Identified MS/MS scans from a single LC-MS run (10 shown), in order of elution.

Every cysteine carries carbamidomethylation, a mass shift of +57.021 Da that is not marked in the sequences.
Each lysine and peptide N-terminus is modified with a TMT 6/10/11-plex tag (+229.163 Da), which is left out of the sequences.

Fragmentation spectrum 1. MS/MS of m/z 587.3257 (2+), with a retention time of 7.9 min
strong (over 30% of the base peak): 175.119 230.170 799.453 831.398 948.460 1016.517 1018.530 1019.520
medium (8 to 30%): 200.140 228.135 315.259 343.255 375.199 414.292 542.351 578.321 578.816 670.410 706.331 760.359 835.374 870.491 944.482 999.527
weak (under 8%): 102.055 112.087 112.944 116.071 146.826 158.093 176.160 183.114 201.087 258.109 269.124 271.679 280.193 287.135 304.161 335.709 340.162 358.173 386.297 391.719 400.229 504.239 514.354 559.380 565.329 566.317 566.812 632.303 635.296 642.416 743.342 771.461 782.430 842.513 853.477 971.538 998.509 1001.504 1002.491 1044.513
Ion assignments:
175.119 → y(1)
831.398 → y(7)
799.453 → b(5)
230.170 → whole tag
999.527 → b(7)
375.199 → y(3)
343.255 → b(1)
670.410 → b(4)
542.351 → b(3)
870.491 → b(6)
414.292 → b(2)
578.816 → parent-NH3++
315.259 → a(1)
760.359 → y(6)
578.321 → parent-H2O++
771.461 → a(5)
287.135 → y(2)-NH3
158.093 → y(1)-NH3
632.303 → y(5)
971.538 → a(7)
358.173 → y(3)-NH3
201.087 → internal-EA
642.416 → a(4)
504.239 → y(4)
102.055 → imm E
112.087 → imm R-NH3
258.109 → internal-QE
782.430 → b(5)-NH3
514.354 → a(3)
304.161 → y(2)
386.297 → a(2)
Proposed peptide: LAQQEAER
Certainty: secure, 99%
Calculated monoisotopic mass: 1172.6352 Da
Backbone bonds with an ion: 7 of 7
Stretches of unproven order: none

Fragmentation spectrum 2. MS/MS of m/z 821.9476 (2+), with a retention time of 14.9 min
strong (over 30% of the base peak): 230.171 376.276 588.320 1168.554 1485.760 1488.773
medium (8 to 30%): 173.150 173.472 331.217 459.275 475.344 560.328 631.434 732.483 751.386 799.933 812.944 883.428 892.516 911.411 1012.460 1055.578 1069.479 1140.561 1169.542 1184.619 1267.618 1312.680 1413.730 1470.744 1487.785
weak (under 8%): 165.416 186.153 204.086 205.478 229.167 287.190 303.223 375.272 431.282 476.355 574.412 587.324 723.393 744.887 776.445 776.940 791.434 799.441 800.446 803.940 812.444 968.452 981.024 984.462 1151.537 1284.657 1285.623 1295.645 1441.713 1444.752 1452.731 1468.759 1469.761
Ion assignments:
376.276 → y(1)
230.171 → whole tag
1168.554 → b(8)
588.320 → b(3)
812.944 → parent-H2O++
1267.618 → b(9)
1055.578 → y(7)
1069.479 → b(7)
475.344 → y(2)
892.516 → y(6)
631.434 → y(4)
331.217 → b(1)
1184.619 → y(8)
732.483 → y(5)
911.411 → b(5)
751.386 → b(4)
1312.680 → y(9)
1012.460 → b(6)
459.275 → b(2)
1140.561 → a(8)
560.328 → a(3)
574.412 → y(3)
723.393 → a(4)
303.223 → a(1)
1295.645 → y(9)-NH3
431.282 → a(2)
984.462 → a(6)
1151.537 → b(8)-NH3
Proposed peptide: TQEYCTGVVK
Certainty: secure, 99%
Calculated monoisotopic mass: 1641.8802 Da
Backbone bonds with an ion: 9 of 9
Stretches of unproven order: none

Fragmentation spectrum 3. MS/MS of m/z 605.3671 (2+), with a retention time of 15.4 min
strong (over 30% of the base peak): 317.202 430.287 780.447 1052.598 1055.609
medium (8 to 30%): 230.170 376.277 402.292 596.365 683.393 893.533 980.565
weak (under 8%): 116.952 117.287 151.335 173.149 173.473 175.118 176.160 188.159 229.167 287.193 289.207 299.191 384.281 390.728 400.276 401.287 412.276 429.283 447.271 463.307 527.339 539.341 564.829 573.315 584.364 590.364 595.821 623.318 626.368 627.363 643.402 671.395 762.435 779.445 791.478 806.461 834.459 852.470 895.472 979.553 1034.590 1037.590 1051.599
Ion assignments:
780.447 → y(5)
430.287 → b(2)
317.202 → b(1)
230.170 → whole tag
402.292 → a(2)
893.533 → y(6)
376.277 → y(1)
596.365 → parent-H2O++
683.393 → y(4)
539.341 → y(2)
289.207 → a(1)
412.276 → b(2)-H2O
671.395 → b(5)
834.459 → b(6)
626.368 → y(3)
584.364 → b(4)
390.728 → y(5)++
806.461 → a(6)
762.435 → y(5)-H2O
643.402 → a(5)
447.271 → y(6)++
527.339 → b(3)
Proposed peptide: SLPGSYK
Certainty: secure, 99%
Calculated monoisotopic mass: 1208.7171 Da
Backbone bonds with an ion: 6 of 6
Stretches of unproven order: none

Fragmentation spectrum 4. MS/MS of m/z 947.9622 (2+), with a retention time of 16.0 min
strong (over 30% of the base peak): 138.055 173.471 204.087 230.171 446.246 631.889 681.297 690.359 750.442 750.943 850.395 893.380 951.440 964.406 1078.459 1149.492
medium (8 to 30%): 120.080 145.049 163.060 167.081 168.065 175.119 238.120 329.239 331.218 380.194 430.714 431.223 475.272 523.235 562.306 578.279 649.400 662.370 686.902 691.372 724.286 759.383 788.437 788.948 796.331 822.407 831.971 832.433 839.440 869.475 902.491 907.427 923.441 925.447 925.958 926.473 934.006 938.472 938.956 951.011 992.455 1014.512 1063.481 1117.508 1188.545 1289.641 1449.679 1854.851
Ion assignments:
230.171 → whole tag
446.246 → b(2)
1449.679 → y(13)
1289.641 → y(12)
832.433 → y(7)
1063.481 → b(8)
175.119 → y(1)
938.956 → parent-H2O++
992.455 → b(7)
331.218 → b(1)
578.279 → a(3)
Proposed peptide: TDCPSTTAPSSTVWR
Certainty: probable, 90%
Calculated monoisotopic mass: 1893.9094 Da
Backbone bonds with an ion: 6 of 14
Stretches of unproven order: P4-T7, P9-W14

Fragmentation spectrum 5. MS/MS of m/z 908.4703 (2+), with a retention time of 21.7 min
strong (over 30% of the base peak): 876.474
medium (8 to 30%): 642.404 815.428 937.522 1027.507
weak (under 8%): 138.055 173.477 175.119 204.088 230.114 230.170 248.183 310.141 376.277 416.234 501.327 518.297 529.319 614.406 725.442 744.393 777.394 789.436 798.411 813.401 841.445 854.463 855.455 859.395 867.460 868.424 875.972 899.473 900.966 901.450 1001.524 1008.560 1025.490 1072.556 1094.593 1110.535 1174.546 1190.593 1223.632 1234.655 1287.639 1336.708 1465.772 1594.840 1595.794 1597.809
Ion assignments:
876.474 → parent-CH4SO++
815.428 → y(7)
1027.507 → y(9)
937.522 → b(7)-CH4SO
642.404 → b(4)
529.319 → b(3)
725.442 → b(5)-CH4SO
416.234 → b(2)
1001.524 → b(7)
175.119 → y(1)
789.436 → b(5)
1223.632 → y(11)-CH4SO
230.170 → whole tag
1008.560 → b(8)-CH4SO
899.473 → parent-H2O++
744.393 → y(6)
1072.556 → b(8)
518.297 → y(4)
1336.708 → y(12)-CH4SO
1234.655 → b(10)-CH4SO
614.406 → a(4)
501.327 → a(3)
1174.546 → y(10)
798.411 → y(7)-NH3
1287.639 → y(11)
Proposed peptide: GELLM[Oxidation]PDAPETIER
Certainty: secure, 99%
Calculated monoisotopic mass: 1814.9287 Da
Backbone bonds with an ion: 8 of 13
Stretches of unproven order: G1-E2, P6-D7, P9-E10, T11-E13

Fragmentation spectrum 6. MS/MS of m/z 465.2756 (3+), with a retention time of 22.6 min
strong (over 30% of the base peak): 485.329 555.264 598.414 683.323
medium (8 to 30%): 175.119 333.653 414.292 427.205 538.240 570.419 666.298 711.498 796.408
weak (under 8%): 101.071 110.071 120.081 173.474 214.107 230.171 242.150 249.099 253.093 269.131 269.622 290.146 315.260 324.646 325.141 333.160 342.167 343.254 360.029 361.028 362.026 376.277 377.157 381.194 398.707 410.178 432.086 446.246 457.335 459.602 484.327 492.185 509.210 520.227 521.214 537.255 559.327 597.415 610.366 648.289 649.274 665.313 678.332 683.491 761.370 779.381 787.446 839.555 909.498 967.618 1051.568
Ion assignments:
598.414 → b(4)
485.329 → b(3)
683.323 → y(5)
555.264 → y(4)
666.298 → y(5)-NH3
711.498 → b(5)
427.205 → y(3)
414.292 → b(2)
175.119 → y(1)
796.408 → y(6)
538.240 → y(4)-NH3
570.419 → a(4)
333.653 → y(5)-NH3++
290.146 → y(2)
343.254 → b(1)
839.555 → b(6)
665.313 → y(5)-H2O
457.335 → a(3)
537.255 → y(4)-H2O
333.160 → y(5)-H2O++
230.171 → whole tag
110.071 → imm H
269.622 → y(4)-NH3++
315.260 → a(1)
214.107 → y(3)++
410.178 → y(3)-NH3
398.707 → y(6)++
242.150 → internal-LQ
779.381 → y(6)-NH3
101.071 → imm Q
269.131 → y(4)-H2O++
459.602 → parent-NH3+++
253.093 → internal-HD
909.498 → y(7)
1051.568 → y(9)
342.167 → y(5)++
967.618 → b(7)
446.246 → y(7)-H2O++
509.210 → internal-QQHD
Proposed peptide: IAALLQQHDR
Certainty: secure, 99%
Calculated monoisotopic mass: 1392.8040 Da
Backbone bonds with an ion: 9 of 9
Stretches of unproven order: none

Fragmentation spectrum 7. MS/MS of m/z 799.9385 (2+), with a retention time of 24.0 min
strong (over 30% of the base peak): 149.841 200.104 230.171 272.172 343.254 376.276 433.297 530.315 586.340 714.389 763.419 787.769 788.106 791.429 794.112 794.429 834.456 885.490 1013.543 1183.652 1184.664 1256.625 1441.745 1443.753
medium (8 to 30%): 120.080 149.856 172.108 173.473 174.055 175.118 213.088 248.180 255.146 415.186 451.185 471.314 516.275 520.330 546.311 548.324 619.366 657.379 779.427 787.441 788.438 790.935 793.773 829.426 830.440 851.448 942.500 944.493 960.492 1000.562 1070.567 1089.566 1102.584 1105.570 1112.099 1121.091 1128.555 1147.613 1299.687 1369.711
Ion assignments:
714.389 → y(7)
230.171 → whole tag
1013.543 → b(7)
272.172 → y(2)
586.340 → b(3)
885.490 → b(6)
1256.625 → y(12)
343.254 → b(1)
791.429 → parent-NH3++
1183.652 → b(9)
1128.555 → y(11)
175.118 → y(1)
255.146 → y(2)-NH3
1070.567 → b(8)
942.500 → y(9)
657.379 → b(4)
790.935 → parent-H2O++
471.314 → b(2)
Proposed peptide: LQDALDQGLSGPR
Certainty: secure, 99%
Calculated monoisotopic mass: 1597.8627 Da
Backbone bonds with an ion: 10 of 12
Stretches of unproven order: L5-D6, S10-G11

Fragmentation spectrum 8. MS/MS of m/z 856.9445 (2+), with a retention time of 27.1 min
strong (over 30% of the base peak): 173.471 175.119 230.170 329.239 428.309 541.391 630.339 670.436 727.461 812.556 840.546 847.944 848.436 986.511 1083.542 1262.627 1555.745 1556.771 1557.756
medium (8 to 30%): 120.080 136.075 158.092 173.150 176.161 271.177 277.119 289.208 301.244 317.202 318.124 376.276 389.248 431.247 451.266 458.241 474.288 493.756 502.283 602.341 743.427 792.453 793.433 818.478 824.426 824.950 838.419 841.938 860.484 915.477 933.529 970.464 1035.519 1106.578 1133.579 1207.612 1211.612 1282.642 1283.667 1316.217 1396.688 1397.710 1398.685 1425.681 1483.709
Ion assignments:
230.170 → whole tag
848.436 → parent-NH3++
175.119 → y(1)
986.511 → b(8)
630.339 → b(4)
847.944 → parent-H2O++
1262.627 → b(10)
1083.542 → y(9)
970.464 → y(8)
1282.642 → y(11)
451.266 → y(3)
431.247 → b(2)
502.283 → b(3)
317.202 → b(1)
743.427 → b(5)
136.075 → imm Y
1211.612 → y(10)
1133.579 → b(9)
1396.688 → y(12)
1425.681 → b(11)
120.080 → imm F
289.208 → a(1)
158.092 → y(1)-NH3
915.477 → b(7)
271.177 → y(2)-NH3
474.288 → a(3)
838.419 → y(7)-NH3
Proposed peptide: SNAQLDGAFEYLR
Certainty: secure, 99%
Calculated monoisotopic mass: 1711.8732 Da
Backbone bonds with an ion: 11 of 12
Stretches of unproven order: D6-G7

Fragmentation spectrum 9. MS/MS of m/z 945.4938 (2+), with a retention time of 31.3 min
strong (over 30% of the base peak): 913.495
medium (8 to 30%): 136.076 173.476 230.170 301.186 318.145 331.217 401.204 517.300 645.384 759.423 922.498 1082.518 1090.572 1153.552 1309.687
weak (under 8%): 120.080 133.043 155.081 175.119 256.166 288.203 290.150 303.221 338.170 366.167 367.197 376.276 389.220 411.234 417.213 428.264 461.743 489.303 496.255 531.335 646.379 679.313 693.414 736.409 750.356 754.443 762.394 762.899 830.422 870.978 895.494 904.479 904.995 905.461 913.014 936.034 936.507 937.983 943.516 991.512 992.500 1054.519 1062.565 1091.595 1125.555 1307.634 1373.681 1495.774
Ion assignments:
913.495 → parent-CH4SO++
1309.687 → y(12)-CH4SO
517.300 → b(2)
331.217 → b(1)
1090.572 → b(7)
230.170 → whole tag
943.516 → b(6)
1373.681 → y(12)
489.303 → a(2)
1495.774 → y(13)-CH4SO
736.409 → y(7)-CH4SO
830.422 → b(5)
120.080 → imm F
411.234 → y(4)-NH3
175.119 → y(1)
428.264 → y(4)
303.221 → a(1)
Proposed peptide: TWPESLFPM[Oxidation]QPVGR
Certainty: probable, 90%
Calculated monoisotopic mass: 1888.9708 Da
Backbone bonds with an ion: 7 of 13
Stretches of unproven order: P3-S5, P8-Q10, P11-G13

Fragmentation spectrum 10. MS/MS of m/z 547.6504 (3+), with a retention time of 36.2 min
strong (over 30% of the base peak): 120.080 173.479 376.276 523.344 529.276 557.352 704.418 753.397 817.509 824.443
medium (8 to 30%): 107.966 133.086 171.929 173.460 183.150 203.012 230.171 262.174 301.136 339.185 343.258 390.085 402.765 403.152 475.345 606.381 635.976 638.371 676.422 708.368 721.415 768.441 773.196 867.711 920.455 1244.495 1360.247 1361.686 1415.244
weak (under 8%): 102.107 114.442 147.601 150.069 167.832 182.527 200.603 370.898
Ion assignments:
704.418 → b(4)
557.352 → b(3)
376.276 → y(1)
523.344 → y(2)
817.509 → b(5)
120.080 → imm F
824.443 → y(5)
753.397 → y(4)
638.371 → y(3)
230.171 → whole tag
262.174 → y(2)++
676.422 → a(4)
343.258 → b(1)
Proposed peptide: IVDFLADDFK
Certainty: secure, 99%
Calculated monoisotopic mass: 1639.9227 Da
Backbone bonds with an ion: 8 of 9
Stretches of unproven order: V2-D3

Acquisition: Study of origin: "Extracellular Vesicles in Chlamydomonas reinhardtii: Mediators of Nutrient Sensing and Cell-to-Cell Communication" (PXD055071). Sample origin: Chlamydomonas reinhardtii. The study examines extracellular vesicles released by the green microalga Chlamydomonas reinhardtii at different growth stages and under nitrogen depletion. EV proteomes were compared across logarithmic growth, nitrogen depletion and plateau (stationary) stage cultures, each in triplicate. Protein cleavage by trypsin. Spectra were acquired by HCD fragmentation; the instrument was Orbitrap Fusion.